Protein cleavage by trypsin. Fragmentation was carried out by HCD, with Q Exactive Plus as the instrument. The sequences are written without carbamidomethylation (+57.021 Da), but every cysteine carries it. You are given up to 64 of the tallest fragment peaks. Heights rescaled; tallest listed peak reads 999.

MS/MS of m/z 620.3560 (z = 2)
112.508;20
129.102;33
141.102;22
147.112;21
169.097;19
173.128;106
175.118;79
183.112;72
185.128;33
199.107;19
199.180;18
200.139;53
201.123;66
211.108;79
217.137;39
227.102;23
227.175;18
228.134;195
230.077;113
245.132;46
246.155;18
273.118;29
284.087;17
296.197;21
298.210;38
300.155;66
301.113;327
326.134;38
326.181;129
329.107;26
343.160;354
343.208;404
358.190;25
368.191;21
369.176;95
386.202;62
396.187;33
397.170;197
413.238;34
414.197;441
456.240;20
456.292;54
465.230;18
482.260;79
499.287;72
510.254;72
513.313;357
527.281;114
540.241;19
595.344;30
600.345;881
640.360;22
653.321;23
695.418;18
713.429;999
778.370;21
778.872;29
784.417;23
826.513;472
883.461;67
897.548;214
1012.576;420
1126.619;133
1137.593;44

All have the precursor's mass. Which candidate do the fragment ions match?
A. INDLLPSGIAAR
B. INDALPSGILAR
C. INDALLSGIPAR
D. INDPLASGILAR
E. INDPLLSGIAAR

The peptide is INDALLSGIPAR (C).

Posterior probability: 99%
Peak identities: y7 (713.429), y6 (600.345), y8 (826.513), b4 (414.197), y10 (1012.576), y3 (343.208), y5 (513.313), b3 (343.160), int(NDA) (301.113), y9 (897.548), b4-17 (397.170), b2 (228.134), y11 (1126.619), y3-17 (326.181), b5 (527.281), int(ND) (230.077), int(LS-28) (173.128), y1 (175.118), b2-17 (211.108), a5 (499.287), int(LS-18) (183.112), b5-17 (510.254), int(DAL) (300.155), int(LS) (201.123), a4 (386.202), y4 (456.292), a2 (200.139), int(ALL) (298.210), b3-17 (326.134), int(DALL) (413.238), int(AL) (185.128), b4-18 (396.187), b8 (784.417), int(PA-28) (141.102), b6 (640.360), int(PA) (169.097), int(LL) (227.175), int(LL-28) (199.180), y2 (246.155), y7-18 (695.418)